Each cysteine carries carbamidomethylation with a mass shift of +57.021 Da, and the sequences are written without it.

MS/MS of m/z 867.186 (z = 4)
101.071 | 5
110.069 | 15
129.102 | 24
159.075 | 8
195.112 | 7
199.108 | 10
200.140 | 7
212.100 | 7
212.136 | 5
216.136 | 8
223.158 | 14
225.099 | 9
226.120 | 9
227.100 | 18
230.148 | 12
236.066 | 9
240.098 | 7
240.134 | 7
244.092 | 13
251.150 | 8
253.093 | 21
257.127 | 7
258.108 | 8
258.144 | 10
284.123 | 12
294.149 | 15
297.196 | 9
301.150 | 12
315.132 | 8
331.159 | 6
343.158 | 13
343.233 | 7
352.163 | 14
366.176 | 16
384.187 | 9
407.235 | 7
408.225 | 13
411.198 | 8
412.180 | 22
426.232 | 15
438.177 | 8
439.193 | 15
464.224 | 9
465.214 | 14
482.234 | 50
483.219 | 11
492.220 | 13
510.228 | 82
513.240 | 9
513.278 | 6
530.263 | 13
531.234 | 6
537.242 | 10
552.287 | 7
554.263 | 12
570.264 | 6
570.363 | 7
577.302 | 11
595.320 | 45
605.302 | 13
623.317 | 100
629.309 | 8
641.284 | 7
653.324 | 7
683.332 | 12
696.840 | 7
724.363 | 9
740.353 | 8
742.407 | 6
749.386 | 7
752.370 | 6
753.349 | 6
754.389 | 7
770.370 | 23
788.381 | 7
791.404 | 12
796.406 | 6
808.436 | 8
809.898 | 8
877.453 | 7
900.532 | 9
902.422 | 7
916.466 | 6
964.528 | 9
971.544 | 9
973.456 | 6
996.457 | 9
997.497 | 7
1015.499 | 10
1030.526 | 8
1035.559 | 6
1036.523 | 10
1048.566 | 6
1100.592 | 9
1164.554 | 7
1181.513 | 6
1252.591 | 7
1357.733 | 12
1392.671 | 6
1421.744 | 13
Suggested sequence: ASVDHIPAKEQESPEGQAAVSGLEASKDQVLM[+15.9949]K (0.99)
Modified residues: oxidation on M32
Molecular formula: C146H241N41O54S
Intensity explained: 57%
Bonds covered: 16 of 32
Source protein: Uncharacterized protein (U3KPB9)
Residues: 618-650
Taxon: Oryctolagus cuniculus
Neutral mass: 3464.715 Da
Order taken from the database: A1-S2, D4-H5, P7-A8, K9-E12, P14-E15, G16-Q17, S21-E24, S26-K27, D28-V30, M32-K33
Marked peaks: 101.071 is immonium Q | 110.069 is immonium H | 129.102 is y1-18 | 159.075 is b2 | 230.148 is a3 | 240.134 is b3-18 | 258.144 is b3 | 284.123 is internal-PEG | 294.149 is y2 | 315.132 is internal-EGQ | 331.159 is internal-SKD | 343.158 is internal-DQV | 343.233 is y3-64 | 352.163 is internal-VDH | 366.176 is internal-DHI | 407.235 is y3 | 412.180 is internal-PEGQ | 426.232 is internal-PAKE | 439.193 is internal-SVDH | 482.234 is a5 | 483.219 is internal-PEGQA | 492.220 is b5-18 | 510.228 is b5 | 570.363 is y5-64 | 595.320 is a6 | 605.302 is b6-18 | 623.317 is b6 | 653.324 is b12(2+) | 683.332 is internal-PAKEQE | 696.840 is b13(2+) | 749.386 is y6 | 791.404 is b8 | 809.898 is b15(2+) | 902.422 is b17(2+) | 964.528 is y8 | 973.456 is b19(2+) | 1030.526 is b10-18 | 1035.559 is y9 | 1100.592 is y10-64 | 1357.733 is y13-64 | 1392.671 is b13 | 1421.744 is y13

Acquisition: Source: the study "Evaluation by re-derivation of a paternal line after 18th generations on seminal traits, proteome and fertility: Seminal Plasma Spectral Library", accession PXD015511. The sample derives from Oryctolagus cuniculus. Protease for the digest: trypsin. The data come from TripleTOF 5600.